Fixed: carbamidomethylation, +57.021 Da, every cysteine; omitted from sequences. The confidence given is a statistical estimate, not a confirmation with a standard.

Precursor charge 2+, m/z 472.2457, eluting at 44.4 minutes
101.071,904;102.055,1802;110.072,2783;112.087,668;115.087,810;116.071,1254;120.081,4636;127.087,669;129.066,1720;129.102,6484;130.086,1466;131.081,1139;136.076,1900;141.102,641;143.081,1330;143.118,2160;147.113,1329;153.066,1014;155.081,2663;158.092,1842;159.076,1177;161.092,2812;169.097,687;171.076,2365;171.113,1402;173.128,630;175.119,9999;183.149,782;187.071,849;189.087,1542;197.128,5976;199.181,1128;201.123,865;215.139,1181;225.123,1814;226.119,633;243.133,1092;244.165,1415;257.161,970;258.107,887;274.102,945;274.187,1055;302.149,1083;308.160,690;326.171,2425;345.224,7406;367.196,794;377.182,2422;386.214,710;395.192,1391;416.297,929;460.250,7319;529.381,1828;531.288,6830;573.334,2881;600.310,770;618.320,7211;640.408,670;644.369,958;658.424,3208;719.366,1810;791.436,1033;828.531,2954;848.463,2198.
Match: [Gln->pyro-Glu]-QITSADAVR
Reliability: 99%
Modifications: cyclisation to pyroglutamate on the N-terminus | Precursor error: -0.2 ppm | Matched intensity: 56% | Backbone bonds with an ion: 7 of 8 | Neutral mass: 942.477 Da
Ion assignments: {"Q immonium": 101.071, "R-NH3 immonium": 112.087, "internal SA-CO": 131.081, "internal AV-CO": 143.118, "y1-NH3": 158.092, "internal SA": 159.076, "internal TS-CO": 161.092, "internal TS-H2O": 171.076, "internal AV": 171.113, "y1": 175.119, "internal AD": 187.071, "internal TS": 189.087, "a2": 197.128, "internal IT": 215.139, "b2": 225.123, "y2-NH3": 257.161, "internal ADA": 258.107, "internal SAD": 274.102, "y2": 274.187, "b3-H2O": 308.160, "b3": 326.171, "y3": 345.224, "b4-H2O": 395.192, "y4": 460.250, "y5": 531.288, "y6-H2O": 600.310, "y6": 618.320, "y7": 719.366}

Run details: The material is from Homo sapiens. Recorded for this sample: strain: ZR-75-1; material: cultured breast cancer cells; health: breast carcinoma cell line; method: label-free LC-MS/MS, Q Exactive. The protease used was trypsin. Acquired with HCD fragmentation.